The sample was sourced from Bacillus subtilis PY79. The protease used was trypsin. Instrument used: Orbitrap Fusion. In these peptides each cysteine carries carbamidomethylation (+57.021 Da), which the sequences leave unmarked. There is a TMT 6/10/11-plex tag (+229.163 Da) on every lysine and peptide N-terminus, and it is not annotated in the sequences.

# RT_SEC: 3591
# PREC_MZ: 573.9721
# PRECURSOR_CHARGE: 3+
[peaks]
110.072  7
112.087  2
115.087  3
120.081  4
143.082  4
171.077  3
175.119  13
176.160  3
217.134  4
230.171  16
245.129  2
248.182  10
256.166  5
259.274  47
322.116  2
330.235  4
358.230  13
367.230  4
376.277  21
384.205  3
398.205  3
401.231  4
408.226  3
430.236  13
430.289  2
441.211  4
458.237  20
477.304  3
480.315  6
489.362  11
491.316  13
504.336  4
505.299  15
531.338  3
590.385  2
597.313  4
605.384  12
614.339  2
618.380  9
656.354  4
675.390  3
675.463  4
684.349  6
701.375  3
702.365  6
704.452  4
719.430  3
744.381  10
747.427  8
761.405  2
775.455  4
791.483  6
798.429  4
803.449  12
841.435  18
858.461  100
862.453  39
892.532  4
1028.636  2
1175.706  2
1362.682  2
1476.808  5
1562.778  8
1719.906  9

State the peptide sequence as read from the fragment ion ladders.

Precursor (3+) at m/z 573.9721: neutral mass 1718.894 Da.

For the y series, read from the C-terminus and start from water plus a proton (19.018):
y1 175.119: +156.101 = R
y? 458.237: +283.118 = a gap that could be P + W
y? 614.339: +156.102 = R
y? 761.405: +147.066 = F
y? 858.461: +97.056 = P
y? 1362.682: +504.221 = an unread stretch
Delta (MH+ - last y): 357.22 = Q with the terminal +229.16

The b ladder begins at 1.007 (a proton) and is read from the N-terminus:
b1 358.230: +357.223 = Q with the terminal +229.16
b2 505.299: +147.069 = F
b3 618.380: +113.081 = L/I
b4 747.427: +129.047 = E
b5 862.453: +115.026 = D

Putting the steps together: QFLEDPFR[gap 283.118]R. This is not a full sequence. Mass does not tell L from I, so L stands for either.

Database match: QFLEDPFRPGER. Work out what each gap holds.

283.118 Da is PGE, whose residues add up to 283.117.
Its calculated mass is 1718.894 Da, and the precursor gives 1718.894.

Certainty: high, 99%
Peak annotations:
- imm R-NH3, 112.087
- imm F, 120.081
- y1, 175.119
- internal-PF-CO, 217.134
- intact tag, 230.171
- internal-PF, 245.129
- a1, 330.235
- b1, 358.230
- internal-PFR, 401.231
- y4-NH3, 441.211
- y4, 458.237
- a2, 477.304
- b2, 505.299
- a3, 590.385
- y5-NH3, 597.313
- y5, 614.339
- b3, 618.380
- internal-PFRPGE, 684.349
- a4, 719.430
- y6-NH3, 744.381
- b4, 747.427
- y6, 761.405
- y7-NH3, 841.435
- y7, 858.461
- b5, 862.453
- y11, 1362.682
- parent, 1719.906